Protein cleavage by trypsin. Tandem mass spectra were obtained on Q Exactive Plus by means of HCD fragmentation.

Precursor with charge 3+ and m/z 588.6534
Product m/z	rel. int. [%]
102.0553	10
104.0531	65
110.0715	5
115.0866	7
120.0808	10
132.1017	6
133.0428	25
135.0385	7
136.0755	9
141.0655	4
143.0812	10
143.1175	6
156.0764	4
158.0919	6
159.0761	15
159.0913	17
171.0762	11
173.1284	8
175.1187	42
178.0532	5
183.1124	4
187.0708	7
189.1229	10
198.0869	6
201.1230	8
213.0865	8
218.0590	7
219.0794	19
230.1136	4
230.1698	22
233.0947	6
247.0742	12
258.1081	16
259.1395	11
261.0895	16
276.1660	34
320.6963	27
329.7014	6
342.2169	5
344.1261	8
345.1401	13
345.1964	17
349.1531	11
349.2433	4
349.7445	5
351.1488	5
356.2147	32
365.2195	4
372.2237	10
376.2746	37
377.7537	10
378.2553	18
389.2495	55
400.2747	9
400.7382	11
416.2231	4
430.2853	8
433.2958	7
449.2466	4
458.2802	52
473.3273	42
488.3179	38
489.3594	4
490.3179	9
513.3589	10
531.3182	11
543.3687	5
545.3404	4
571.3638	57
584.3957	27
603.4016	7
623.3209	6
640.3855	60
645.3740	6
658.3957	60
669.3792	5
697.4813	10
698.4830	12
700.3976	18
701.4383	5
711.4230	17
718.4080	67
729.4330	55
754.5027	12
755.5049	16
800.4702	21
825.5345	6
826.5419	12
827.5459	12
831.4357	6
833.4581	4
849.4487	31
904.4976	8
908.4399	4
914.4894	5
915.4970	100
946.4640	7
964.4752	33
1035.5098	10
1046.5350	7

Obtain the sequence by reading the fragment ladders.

The precursor ion (m/z 588.6534, charge 3+) has a neutral mass of 1762.938 Da.

y series, C-terminal residue first, counted from water plus a proton (19.018):
y1 175.1187: +156.1009 = R
y2 276.1660: +101.0473 = T
y3 389.2495: +113.0835 = L/I
y4 488.3179: +99.0684 = V
y6 718.4080: +230.0901 = a gap that fits E + T, or M + V (order open)
y7 849.4487: +131.0407 = M
y8 964.4752: +115.0265 = D
y9 1035.5098: +71.0346 = A
How far from the last y ion to MH+? 728.44 = a gap that this step does not resolve

Starting from a proton (1.007), the b series reads from the N-terminus:
b1 345.1964: +344.1891 = D with the terminal +229.16
b2 458.2802: +113.0838 = L/I
b3 571.3638: +113.0836 = L/I
b4 658.3957: +87.0319 = S
b5 729.4330: +71.0373 = A
b6 800.4702: +71.0372 = A
b7 915.4970: +115.0268 = D
b8 1046.5350: +131.0380 = M

From these steps alone: (tmt)-DLLSAADM[gap 230.0901]VLTR. Each L may be isoleucine.

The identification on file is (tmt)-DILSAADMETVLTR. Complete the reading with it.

230.0901 = ET (calculated 230.090)
Whole peptide: calculated 1762.934 Da, measured 1762.938.

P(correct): 0.99
What each peak is: 102.0553 immonium E; 104.0531 immonium M; 115.0866 int AA-CO; 141.0655 int SA-H2O; 143.0812 int AA; 158.0919 y1-NH3+; 159.0761 int SA; 173.1284 int LS-CO; 175.1187 y1+; 183.1124 int LS-H2O; 187.0708 int AD; 201.1230 int LS; 219.0794 int DM-CO; 230.1136 int SAA; 230.1698 whole tag; 233.0947 int ME-CO; 247.0742 int DM; 258.1081 int AAD; 259.1395 y2-NH3+; 261.0895 int ME; 276.1660 y2+; 345.1401 int SAAD; 345.1964 b1+; 372.2237 y3-NH3+; 389.2495 y3+; 416.2231 y7-H2O++; 430.2853 a2+; 458.2802 b2+; 488.3179 y4+; 543.3687 a3+; 571.3638 b3+; 640.3855 b4-H2O+; 658.3957 b4+; 700.3976 y6-H2O+; 701.4383 a5+; 711.4230 b5-H2O+; 718.4080 y6+; 729.4330 b5+; 800.4702 b6+; 831.4357 y7-H2O+; 849.4487 y7+; 915.4970 b7+; 946.4640 y8-H2O+; 964.4752 y8+; 1035.5098 y9+; 1046.5350 b8+